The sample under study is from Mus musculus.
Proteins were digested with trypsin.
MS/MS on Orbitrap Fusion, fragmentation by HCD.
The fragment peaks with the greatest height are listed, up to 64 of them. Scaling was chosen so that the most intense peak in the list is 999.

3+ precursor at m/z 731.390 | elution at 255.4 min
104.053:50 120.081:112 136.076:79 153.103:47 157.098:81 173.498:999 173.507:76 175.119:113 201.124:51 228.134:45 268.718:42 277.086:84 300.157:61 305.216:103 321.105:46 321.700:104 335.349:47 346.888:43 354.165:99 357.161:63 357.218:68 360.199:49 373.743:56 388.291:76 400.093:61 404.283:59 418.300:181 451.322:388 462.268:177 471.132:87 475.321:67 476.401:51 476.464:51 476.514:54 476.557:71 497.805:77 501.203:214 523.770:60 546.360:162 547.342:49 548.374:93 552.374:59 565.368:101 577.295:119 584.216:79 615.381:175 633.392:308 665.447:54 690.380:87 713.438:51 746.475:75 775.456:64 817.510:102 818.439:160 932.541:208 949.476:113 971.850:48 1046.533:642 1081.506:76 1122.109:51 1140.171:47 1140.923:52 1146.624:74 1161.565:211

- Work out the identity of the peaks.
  [(1046.533, "y9"), (633.392, "b4"), (1161.565, "y10"), (932.541, "b7"), (418.300, "b1"), (462.268, "y4"), (615.381, "b4-18"), (546.360, "b3"), (818.439, "y7"), (577.295, "y5"), (949.476, "y8"), (175.119, "y1"), (305.216, "tag ion"), (817.510, "b6"), (690.380, "y6"), (746.475, "b5"), (475.321, "b2"), (357.161, "int. PMQ"), (300.157, "int. LAD"), (523.770, "y9^2+"), (201.124, "int. SL"), (104.053, "M immonium")]

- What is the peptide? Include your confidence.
  (tmtpro)-IGASLADVDPMQLDTSVR 0.99

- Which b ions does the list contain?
  b1, b2, b3, b4, b5, b6 and b7.

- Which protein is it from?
  ATPase family AAA domain-containing protein 2 (Atad2, Q8CDM1), residues 62 to 79.